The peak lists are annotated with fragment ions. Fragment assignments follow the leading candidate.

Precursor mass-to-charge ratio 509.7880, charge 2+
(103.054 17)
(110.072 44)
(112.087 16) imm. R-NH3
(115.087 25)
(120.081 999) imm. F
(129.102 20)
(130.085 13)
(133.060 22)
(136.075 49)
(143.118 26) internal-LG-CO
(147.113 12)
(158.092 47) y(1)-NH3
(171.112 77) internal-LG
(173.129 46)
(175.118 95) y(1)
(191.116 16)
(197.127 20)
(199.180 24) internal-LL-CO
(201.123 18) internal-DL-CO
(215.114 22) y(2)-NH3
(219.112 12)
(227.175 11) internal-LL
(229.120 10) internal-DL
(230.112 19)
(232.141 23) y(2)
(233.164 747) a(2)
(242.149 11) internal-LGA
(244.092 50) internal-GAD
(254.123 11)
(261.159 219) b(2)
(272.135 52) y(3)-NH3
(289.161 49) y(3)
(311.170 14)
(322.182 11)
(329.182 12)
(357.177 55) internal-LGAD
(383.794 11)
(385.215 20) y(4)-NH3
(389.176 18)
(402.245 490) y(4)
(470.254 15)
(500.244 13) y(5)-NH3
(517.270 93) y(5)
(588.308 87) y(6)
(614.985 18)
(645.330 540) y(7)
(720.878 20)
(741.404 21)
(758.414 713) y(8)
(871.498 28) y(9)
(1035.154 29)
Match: FLLGADLGGR
Estimated confidence: 0.99
Modified residues: none
Chemical formula: C46H75N13O13
Monoisotopic mass: 1017.5607 Da
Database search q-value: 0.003
Source protein: ABC transmembrane type-1 domain-containing protein (HMPREF9195_01700, A0AA87NKM7)
Position in protein: 81-90
Precursor neutral mass: 1017.561 Da

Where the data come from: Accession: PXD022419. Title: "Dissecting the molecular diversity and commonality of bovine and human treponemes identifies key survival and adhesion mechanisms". Sample details: material: cell pellet. Cleavage enzyme: trypsin. Which instrument? Q Exactive.